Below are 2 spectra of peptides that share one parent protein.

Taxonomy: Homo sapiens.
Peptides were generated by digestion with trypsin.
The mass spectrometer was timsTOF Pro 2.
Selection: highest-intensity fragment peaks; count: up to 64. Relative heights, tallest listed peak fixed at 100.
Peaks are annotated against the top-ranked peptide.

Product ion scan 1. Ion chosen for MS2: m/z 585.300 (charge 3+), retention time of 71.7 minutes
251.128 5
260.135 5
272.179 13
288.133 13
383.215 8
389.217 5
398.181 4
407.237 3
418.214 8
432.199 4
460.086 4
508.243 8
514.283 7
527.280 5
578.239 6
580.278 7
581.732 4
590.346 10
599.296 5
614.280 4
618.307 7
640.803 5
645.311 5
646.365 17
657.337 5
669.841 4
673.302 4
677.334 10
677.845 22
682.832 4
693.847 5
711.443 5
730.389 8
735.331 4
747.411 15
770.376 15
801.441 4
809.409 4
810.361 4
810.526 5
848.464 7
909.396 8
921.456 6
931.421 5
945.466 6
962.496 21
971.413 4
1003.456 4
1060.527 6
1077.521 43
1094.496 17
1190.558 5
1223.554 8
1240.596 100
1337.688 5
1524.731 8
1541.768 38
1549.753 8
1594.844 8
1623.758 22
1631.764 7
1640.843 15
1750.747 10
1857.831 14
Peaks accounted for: 260.14 int. TW-CO, 288.13 int. TW, 646.37 y5, 677.33 y11(2+), 730.39 y6-NH3, 747.41 y6, 770.38 y12(2+), 848.46 y7, 945.47 y8-NH3, 962.50 y8, 1077.52 y9, 1223.55 y10-NH3, 1240.60 y10, 1623.76 y13-NH3
Leading candidate: ITWLYDNTTGKQWK
Certainty: confident, 99%

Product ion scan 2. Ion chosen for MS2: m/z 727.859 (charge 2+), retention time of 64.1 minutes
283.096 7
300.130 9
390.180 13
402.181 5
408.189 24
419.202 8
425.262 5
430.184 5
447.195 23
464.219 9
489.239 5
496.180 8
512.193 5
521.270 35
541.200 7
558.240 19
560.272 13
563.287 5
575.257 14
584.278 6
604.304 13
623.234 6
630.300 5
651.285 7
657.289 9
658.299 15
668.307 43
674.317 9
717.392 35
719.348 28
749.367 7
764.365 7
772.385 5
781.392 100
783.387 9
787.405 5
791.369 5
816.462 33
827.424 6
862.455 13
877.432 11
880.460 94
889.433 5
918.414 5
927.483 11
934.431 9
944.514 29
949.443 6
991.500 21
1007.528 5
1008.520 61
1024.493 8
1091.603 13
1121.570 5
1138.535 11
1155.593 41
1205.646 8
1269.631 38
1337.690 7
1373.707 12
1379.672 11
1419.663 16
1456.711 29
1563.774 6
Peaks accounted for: 300.13 b3, 390.18 y3-H2O, 408.19 y3, 419.20 a4, 447.20 b4, 521.27 y4, 558.24 b5-NH3, 575.26 b5, 651.29 y5-NH3, 657.29 b6-NH3, 668.31 y5, 674.32 b6, 717.39 y6-CH4SO, 719.35 p-NH3(2+), 764.37 y6-NH3, 781.39 y6, 787.41 b7, 816.46 y7-CH4SO, 880.46 y7, 934.43 b8, 944.51 y8-CH4SO, 991.50 y8-NH3, 1008.52 y8, 1155.59 y9, 1269.63 y10
Leading candidate: GQNFQVLM(+15.99)IM(+15.99)NK
Certainty: confident, 99%

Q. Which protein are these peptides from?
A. Protein-glutamine gamma-glutamyltransferase E (TGM3, Q08188).

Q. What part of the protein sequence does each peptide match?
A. GQNFQVLMIMNK (35-46), ITWLYDNTTGKQWK (398-411).

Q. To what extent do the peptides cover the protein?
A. 26 of its 693 residues (4%).